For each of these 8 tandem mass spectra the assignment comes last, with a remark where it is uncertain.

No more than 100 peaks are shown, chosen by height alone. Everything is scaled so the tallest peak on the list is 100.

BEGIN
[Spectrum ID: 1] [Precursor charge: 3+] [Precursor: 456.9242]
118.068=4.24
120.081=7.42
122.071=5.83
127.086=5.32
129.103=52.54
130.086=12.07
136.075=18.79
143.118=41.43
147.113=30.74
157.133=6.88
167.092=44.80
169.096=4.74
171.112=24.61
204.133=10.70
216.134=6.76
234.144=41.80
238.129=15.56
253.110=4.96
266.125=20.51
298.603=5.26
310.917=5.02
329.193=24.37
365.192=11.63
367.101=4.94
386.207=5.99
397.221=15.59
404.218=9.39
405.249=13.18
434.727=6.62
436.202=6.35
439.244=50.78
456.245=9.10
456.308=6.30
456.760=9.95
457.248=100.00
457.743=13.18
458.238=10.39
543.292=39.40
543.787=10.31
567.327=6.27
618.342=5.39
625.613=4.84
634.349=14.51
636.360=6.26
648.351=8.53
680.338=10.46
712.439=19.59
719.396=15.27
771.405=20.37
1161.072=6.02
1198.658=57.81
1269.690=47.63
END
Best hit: VAISNLHSNTK[Carbamidomethyl]K [0.65]; else VAISNLH[Carbamidomethyl]SNTKK [0.05]
Annotation under the best match: y1-H2O at 129.103, y1-NH3 at 130.086, a2 at 143.118, y1 at 147.113, b2 at 171.112, NLH internal at 365.192, y6++ at 386.207, y9++ at 543.292, y5 at 634.349, y6 at 771.405, y10 at 1198.658, y11 at 1269.690

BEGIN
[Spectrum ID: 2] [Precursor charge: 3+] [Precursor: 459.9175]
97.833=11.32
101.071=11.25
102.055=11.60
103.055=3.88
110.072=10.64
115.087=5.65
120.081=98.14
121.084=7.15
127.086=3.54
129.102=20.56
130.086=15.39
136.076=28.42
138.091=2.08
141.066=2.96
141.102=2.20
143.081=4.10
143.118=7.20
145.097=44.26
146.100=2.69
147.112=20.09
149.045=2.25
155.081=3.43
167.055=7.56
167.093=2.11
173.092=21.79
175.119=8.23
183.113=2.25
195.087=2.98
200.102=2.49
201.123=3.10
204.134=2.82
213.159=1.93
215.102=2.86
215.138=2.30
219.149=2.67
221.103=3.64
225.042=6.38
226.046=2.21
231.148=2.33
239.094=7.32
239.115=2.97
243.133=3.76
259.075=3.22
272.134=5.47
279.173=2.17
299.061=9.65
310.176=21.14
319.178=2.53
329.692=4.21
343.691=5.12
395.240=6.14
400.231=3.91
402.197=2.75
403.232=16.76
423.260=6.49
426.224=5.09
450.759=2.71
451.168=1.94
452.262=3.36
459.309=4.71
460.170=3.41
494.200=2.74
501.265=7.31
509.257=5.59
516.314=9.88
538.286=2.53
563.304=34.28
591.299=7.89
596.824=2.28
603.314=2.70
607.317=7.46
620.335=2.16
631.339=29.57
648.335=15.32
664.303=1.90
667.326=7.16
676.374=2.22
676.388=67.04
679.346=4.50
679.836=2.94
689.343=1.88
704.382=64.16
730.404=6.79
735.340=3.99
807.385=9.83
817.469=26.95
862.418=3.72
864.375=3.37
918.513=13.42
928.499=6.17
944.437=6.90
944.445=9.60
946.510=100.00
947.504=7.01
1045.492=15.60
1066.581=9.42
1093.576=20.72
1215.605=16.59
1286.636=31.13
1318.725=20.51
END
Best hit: KTD[Carbamidomethyl]VFVDLVER [0.70]
Annotation: immonium E at 102.055, immonium F at 120.081, immonium F iso1 at 121.084, y1 at 175.119, b3 at 402.197, y3 at 403.232, b4 at 501.265, y4 at 516.314, a5 at 620.335, y5 at 631.339, b5 at 648.335, y6 at 730.404, b7 at 862.418

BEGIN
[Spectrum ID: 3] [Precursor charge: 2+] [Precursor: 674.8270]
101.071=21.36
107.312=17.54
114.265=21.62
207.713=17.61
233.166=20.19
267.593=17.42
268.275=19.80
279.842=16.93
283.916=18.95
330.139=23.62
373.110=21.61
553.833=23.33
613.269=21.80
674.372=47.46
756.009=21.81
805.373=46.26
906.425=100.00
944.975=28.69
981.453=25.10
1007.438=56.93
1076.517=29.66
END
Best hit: SGQGITSTE[Carbamidomethyl]AANR [0.35]
Annotation: immonium Q at 101.071, b4 at 330.139, y7 at 805.373, y8 at 906.425, y10 at 1076.517

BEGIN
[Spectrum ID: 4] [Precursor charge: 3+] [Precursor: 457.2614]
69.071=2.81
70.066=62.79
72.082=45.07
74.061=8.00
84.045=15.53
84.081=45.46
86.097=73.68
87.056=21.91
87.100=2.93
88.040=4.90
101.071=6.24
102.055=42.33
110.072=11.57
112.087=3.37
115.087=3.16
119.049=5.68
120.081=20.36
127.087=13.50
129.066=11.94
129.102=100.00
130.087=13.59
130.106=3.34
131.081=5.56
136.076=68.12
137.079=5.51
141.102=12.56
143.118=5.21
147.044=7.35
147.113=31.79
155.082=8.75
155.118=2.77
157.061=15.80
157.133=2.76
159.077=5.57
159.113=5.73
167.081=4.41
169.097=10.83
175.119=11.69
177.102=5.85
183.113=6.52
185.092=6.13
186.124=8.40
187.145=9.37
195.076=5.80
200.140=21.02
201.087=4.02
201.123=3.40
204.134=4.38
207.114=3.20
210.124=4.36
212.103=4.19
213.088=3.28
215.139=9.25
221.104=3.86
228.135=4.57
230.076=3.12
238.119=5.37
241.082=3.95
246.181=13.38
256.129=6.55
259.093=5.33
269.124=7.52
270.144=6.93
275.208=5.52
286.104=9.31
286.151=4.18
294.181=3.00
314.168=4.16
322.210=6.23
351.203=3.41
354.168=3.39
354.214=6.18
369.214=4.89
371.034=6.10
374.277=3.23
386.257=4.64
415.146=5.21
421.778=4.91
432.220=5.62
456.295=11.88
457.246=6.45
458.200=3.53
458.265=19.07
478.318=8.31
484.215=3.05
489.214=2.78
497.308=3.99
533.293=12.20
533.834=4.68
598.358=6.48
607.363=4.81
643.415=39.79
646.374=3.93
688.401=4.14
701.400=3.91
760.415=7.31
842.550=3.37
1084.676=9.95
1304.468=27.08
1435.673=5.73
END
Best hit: [Formyl]-GAEELAKPATVKK [0.80]
Annotation: immonium P at 70.066, immonium V at 72.082, y1++ at 74.061, immonium E-H2O at 84.045, immonium K-NH3 at 84.081, immonium L/I at 86.097, immonium L/I iso1 at 87.100, immonium E at 102.055, a2 at 129.066, y1-H2O at 129.102, y1-NH3 at 130.087, y1-H2O iso1 at 130.106, y1 at 147.113, b2 at 157.061, PAT internal at 270.144, y2 at 275.208, b3 at 286.104, y6++ at 322.210, PATV internal at 369.214, y3 at 374.277, y7++ at 386.257, b4 at 415.146, y8++ at 421.778, y9++ at 478.318, PATVK internal at 497.308, y10-H2O++ at 533.834, y11-H2O++ at 598.358, y11++ at 607.363, y6 at 643.415, y8 at 842.550, y10 at 1084.676

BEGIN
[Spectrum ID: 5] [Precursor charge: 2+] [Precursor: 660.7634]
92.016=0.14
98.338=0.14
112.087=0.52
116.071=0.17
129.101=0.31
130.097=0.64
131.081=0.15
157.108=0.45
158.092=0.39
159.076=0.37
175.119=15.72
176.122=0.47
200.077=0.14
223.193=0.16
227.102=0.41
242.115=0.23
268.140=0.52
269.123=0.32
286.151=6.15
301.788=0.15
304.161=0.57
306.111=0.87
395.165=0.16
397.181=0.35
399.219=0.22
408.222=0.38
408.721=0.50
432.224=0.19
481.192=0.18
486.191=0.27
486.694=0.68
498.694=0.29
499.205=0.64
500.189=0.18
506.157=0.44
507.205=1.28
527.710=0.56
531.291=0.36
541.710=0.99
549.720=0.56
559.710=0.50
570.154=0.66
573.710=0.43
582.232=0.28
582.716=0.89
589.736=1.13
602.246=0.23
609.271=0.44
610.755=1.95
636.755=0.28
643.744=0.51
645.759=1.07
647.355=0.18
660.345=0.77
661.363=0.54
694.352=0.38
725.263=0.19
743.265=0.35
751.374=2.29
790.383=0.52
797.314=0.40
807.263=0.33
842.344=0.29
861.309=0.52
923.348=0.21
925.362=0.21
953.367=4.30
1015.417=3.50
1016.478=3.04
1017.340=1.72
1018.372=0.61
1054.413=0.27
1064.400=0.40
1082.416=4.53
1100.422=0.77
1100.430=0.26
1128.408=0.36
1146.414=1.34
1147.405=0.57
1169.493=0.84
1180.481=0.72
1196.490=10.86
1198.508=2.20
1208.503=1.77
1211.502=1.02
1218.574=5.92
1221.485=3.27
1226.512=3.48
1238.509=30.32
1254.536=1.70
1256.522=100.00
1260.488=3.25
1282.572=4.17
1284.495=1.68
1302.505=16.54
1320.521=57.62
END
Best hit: SAM[Oxidation]PEGYVQER plus a calcium ion in place of two protons (+37.947 Da), site not determined [0.30]
Annotation: immonium R-NH3 at 112.087, a2 at 131.081, y1-H2O at 157.108, y1-NH3 at 158.092, b2 at 159.076, y1 at 175.119, y1 iso1 at 176.122, b3-CH4SO at 242.115, y2-H2O at 286.151, y2 at 304.161, b3 at 306.111, y3 at 432.224, y8-H2O++ at 499.205, b5-CH4SO at 506.157, y4 at 531.291, b5 at 570.154, y5 at 694.352, y6 at 751.374, b9-CH4SO at 953.367, y8 at 1015.417, b10-CH4SO at 1082.416, b10-H2O at 1128.408, b10 at 1146.414, y10-CH4SO at 1169.493, precursor at 1320.521

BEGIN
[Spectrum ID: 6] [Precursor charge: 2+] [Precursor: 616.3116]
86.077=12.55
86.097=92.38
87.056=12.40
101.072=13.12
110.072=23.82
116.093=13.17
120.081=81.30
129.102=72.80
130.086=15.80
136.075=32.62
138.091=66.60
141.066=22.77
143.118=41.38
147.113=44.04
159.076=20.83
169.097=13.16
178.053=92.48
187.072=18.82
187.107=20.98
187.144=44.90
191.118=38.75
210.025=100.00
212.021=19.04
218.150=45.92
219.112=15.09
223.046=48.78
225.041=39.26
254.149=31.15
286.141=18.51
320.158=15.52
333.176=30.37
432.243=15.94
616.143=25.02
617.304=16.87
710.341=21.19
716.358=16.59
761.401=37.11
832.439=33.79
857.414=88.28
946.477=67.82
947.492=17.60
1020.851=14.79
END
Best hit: ADVNAS[Formyl]TLVDAK [0.65]; else ADVNAST[Formyl]LVDAK [0.20]
Annotation under the best match: immonium L/I at 86.097, immonium N at 87.056, y1-H2O at 129.102, y1-NH3 at 130.086, y1 at 147.113, a2 at 159.076, b2 at 187.072, y2 at 218.150, b3 at 286.141, y3 at 333.176, y4 at 432.243, y7 at 761.401, y8 at 832.439, y9 at 946.477

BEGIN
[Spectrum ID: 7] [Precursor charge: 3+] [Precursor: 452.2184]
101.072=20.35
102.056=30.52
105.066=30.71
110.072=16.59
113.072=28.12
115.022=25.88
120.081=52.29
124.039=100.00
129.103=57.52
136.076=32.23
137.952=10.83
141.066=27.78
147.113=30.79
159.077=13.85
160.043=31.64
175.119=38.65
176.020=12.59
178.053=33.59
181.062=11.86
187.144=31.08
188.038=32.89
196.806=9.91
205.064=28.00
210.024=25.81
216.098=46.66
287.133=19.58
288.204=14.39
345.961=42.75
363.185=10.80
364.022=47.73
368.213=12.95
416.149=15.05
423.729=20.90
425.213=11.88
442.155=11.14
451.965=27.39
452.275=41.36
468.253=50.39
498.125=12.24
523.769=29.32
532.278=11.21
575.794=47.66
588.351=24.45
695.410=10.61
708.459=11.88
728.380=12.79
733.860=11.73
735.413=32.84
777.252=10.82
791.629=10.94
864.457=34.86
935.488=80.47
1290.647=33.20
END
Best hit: GM[Oxidation]SQAEFD[Carbamidomethyl]KLR [0.60]; else GM[Oxidation]SQAEFDK[Carbamidomethyl]LR [0.15]
Annotation under the best match: immonium Q at 101.072, immonium E at 102.056, immonium F at 120.081, b2-CH4SO at 141.066, y1 at 175.119, b2 at 205.064, SQA internal at 287.133, y2 at 288.204, y5++ at 368.213, y6-H2O++ at 423.729, y7++ at 468.253, y8-NH3++ at 523.769, y8++ at 532.278, y9++ at 575.794, y4 at 588.351, y5 at 735.413, y6 at 864.457, y7 at 935.488

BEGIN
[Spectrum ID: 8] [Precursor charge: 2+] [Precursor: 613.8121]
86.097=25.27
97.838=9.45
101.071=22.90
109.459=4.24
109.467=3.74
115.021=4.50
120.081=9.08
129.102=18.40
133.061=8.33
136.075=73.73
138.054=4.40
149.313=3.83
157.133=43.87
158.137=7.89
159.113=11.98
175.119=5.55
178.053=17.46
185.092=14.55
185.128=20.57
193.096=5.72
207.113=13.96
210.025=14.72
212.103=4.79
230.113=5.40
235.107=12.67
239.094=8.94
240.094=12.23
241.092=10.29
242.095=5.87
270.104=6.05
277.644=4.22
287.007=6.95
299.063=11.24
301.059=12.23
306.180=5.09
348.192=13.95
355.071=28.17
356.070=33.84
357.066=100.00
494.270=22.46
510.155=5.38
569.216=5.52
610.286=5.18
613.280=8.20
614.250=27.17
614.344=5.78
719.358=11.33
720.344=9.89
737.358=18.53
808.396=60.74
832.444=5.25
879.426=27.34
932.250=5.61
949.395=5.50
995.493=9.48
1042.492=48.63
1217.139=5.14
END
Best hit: AIYAAQN[Deamidated]GVYR [0.95]
Annotation: immonium L/I at 86.097, immonium Q at 101.071, immonium Y at 136.075, a2 at 157.133, a2 iso1 at 158.137, y1 at 175.119, b2 at 185.128, YA-CO internal at 207.113, YA internal at 235.107, b3 at 348.192, y4 at 494.270, y6 at 737.358, y7 at 808.396, y8 at 879.426, y9 at 1042.492

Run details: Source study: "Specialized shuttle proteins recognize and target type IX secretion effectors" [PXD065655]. The sample analysed here came from Flavobacterium johnsoniae. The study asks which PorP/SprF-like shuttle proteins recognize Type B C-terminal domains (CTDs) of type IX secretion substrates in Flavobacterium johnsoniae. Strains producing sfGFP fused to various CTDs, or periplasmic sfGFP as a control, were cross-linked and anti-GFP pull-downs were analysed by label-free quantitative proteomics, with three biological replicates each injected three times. The sample was digested using trypsin. The experiment used Q Exactive Plus as its mass spectrometer. The software merged each recognised isotope cluster into one peak at charge 1.